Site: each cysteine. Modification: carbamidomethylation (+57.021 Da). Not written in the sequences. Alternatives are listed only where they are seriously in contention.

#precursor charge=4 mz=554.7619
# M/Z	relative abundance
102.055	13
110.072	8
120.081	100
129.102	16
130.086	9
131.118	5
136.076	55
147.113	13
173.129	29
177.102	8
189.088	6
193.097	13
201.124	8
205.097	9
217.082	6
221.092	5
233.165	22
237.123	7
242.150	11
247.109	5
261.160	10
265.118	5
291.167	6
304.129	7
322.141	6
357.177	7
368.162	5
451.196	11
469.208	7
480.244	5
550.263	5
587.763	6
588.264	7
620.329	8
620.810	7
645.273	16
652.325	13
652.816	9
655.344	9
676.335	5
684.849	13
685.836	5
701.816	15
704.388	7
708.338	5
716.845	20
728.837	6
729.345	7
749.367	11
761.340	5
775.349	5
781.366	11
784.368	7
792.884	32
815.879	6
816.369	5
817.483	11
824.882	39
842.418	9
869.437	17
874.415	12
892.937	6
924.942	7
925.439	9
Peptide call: FGYTVSEENYM(ox)CRRFLK
Estimated confidence: high
Other possibilities: nothing close
Modified residues: oxidation on M11 | Molecular formula: C98H146N26O29S2 | Error: -0.2 ppm | Bonds covered: 8 of 16 | Taxon: Homo sapiens | Observed mass: 2215.018 Da
Explained peaks:
102.055	imm(E)
120.081	imm(F)
129.102	y1-H2O
130.086	y1-NH3
136.076	imm(Y)
147.113	y1
173.129	internal TV-CO
177.102	a2
189.088	internal SE-CO
193.097	internal GY-CO
201.124	internal TV
205.097	b2
217.082	internal SE
221.092	internal GY
233.165	internal FL-CO
237.123	internal YT-CO
247.109	internal YT-H2O
261.160	internal FL
265.118	internal YT
304.129	internal GYT-H2O
322.141	internal GYT
368.162	b3
451.196	b4-H2O
469.208	b4
550.263	y12^3
620.329	y9-CH4SO^2
652.325	y9^2
684.849	y10-CH4SO^2
708.338	y10-NH3^2
716.845	y10^2
749.367	y11-CH4SO^2
781.366	y11^2
792.884	y12-CH4SO^2
815.879	y12-H2O^2
816.369	y12-NH3^2
824.882	y12^2
842.418	y13-CH4SO^2
874.415	y13^2
892.937	y14-CH4SO^2
924.942	y14^2
925.439	y14^2 M+1

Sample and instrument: The origin of the sample is Homo sapiens. Conditions of this sample: method: Q Exactive, LC-MS/MS. The enzyme used for digestion was trypsin. Tandem mass spectra were obtained by HCD.